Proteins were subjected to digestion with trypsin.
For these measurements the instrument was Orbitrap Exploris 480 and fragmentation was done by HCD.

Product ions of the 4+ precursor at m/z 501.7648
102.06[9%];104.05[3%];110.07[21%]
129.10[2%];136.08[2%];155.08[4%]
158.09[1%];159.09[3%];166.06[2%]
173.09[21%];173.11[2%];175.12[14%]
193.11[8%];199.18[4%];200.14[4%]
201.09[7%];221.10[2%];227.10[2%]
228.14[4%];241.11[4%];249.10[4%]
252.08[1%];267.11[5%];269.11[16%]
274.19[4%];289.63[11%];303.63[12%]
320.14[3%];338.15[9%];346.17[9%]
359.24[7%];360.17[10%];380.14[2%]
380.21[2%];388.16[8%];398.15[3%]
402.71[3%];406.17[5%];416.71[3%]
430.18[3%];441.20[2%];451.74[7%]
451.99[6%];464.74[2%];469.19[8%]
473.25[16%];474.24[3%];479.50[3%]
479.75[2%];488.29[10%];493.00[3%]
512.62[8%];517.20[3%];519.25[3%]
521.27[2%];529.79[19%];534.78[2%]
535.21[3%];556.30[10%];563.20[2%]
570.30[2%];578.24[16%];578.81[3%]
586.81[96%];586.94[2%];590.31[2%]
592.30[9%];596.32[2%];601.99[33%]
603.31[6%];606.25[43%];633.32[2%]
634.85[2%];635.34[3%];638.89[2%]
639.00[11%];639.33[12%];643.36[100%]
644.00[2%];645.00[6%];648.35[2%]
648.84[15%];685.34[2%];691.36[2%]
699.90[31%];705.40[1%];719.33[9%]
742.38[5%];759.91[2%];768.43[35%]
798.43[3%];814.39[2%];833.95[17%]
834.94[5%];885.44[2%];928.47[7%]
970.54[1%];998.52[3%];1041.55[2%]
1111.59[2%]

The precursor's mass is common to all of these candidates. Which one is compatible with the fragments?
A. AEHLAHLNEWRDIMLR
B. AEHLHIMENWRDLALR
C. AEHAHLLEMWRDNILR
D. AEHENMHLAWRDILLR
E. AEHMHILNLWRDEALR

AEHMHILNLWRDEALR, option E.

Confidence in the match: near certain, 99%
Ion assignments: y1 (175.12), y3 (359.24), y4 (488.29), y5 (603.31), y6^2 (380.21), y7^2 (473.25), y8^2 (529.79), y9^2 (586.81), y10^2 (643.36), y11^2 (699.90), y12^2 (768.43), y12^3 (512.62), y13^2 (833.95), y13^3 (556.30), y14^3 (601.99), y14^4 (451.74), y15^3 (645.00), b2 (201.09), b3 (338.15), b4 (469.19), b5 (606.25), b5^2 (303.63), b6 (719.33), b6^2 (360.17), b7^2 (416.71), y1-NH3 (158.09), y6-NH3 (742.38), y7-NH3 (928.47), y7-NH3^2 (464.74), y8-NH3 (1041.55), y10-NH3^2 (634.85), y12-NH3^2 (759.91), b3-H2O (320.14), b9-H2O^2 (521.27), a2 (173.09), a4 (441.20), int(LN-CO) (200.14), int(LN) (228.14), int(HM-CO) (241.11), int(EH-H2O) (249.10), int(EH) (267.11), int(HM) (269.11), int(EHM-H2O) (380.14), int(EHM) (398.15), int(HMH) (406.17), int(HMHI) (519.25), int(EHMH) (535.21), E immonium (102.06), M immonium (104.05), H immonium (110.07), W immonium (159.09), y14^4 isotope (451.99), y10-NH3^2 isotope (635.34)